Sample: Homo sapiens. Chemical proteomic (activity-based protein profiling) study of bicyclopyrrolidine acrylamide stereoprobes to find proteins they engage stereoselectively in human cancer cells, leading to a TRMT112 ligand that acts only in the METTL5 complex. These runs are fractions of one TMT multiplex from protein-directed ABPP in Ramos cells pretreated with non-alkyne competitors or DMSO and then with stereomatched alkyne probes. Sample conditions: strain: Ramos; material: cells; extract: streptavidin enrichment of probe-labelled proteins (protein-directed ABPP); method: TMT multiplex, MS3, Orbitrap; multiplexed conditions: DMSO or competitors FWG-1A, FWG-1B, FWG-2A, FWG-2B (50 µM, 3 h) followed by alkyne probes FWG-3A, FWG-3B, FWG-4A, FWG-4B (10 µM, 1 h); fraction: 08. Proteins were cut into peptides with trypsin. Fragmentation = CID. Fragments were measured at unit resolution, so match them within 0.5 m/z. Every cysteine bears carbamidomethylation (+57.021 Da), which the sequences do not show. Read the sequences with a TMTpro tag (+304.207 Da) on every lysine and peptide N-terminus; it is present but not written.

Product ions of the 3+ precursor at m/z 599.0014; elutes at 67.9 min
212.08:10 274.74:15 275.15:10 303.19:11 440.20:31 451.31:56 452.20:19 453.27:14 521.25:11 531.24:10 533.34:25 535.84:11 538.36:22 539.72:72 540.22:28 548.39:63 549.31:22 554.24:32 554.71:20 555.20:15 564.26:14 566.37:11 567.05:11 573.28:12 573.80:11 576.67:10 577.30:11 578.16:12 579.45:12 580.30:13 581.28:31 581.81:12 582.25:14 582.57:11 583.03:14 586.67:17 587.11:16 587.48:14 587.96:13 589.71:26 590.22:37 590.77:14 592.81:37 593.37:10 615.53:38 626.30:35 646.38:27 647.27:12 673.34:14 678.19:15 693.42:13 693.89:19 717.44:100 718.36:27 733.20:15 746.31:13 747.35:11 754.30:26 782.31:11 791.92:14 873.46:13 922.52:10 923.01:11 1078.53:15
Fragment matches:
303.19  y3
440.20  y4
626.30  y5
754.30  y6
1078.53  y9
539.72  y9 2+
533.34  b2
646.38  b3
717.44  b4
521.25  b7 2+
647.27  b3 isotope
718.36  b4 isotope
Best candidate: DILAPNLQWHAGR, probability 0.99
Molecular formula: C75[13C]7H128N22[15N]2O21 | Mass error: -2.1 ppm | Cleavages seen: 7 of 12 | Taxon: Homo sapiens | Neutral mass: 1793.982 Da | Order not fixed by the main ion series: D1-I2, P5-L7, A11-R13